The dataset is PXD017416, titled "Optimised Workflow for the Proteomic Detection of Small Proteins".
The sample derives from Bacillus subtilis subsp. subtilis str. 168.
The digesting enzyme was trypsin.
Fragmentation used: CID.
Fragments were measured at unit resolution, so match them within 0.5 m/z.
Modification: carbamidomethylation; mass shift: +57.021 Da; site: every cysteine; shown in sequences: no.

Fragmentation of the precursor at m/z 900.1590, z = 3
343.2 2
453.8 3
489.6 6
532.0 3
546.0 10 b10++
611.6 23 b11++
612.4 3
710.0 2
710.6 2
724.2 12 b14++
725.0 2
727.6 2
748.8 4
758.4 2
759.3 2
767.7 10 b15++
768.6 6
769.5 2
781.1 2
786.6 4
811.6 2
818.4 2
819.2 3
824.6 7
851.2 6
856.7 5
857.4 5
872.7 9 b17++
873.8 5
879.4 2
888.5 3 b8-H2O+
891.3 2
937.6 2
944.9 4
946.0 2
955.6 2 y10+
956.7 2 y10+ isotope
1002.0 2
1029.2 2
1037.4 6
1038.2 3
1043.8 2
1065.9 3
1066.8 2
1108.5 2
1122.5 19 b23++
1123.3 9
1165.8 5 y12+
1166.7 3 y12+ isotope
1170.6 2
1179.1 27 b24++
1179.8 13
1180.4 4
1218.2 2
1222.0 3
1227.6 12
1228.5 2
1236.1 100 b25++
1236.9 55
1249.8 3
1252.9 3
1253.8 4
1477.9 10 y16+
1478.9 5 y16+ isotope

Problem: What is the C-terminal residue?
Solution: It is leucine or isoleucine (L/I).

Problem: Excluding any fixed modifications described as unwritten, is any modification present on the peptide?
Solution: No, nothing to report.

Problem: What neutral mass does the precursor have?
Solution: The expression (m/z − 1.00728) × 3 evaluates to 2697.455 Da.

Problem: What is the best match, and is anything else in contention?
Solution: KLEELGVHAIMPGASPIGSGQGILNPL, confident

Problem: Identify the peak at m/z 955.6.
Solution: m/z: 955.6 | Ion: y10+ | Description: the last 10 residues (GSGQGILNPL), charge 1+

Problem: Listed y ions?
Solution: y10, y12 and y16.

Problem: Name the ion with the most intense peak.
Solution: Identity of m/z 1236.1: b25++ - the first 25 residues (KLEELGVHAIMPGASPIGSGQGILN), charge 2+.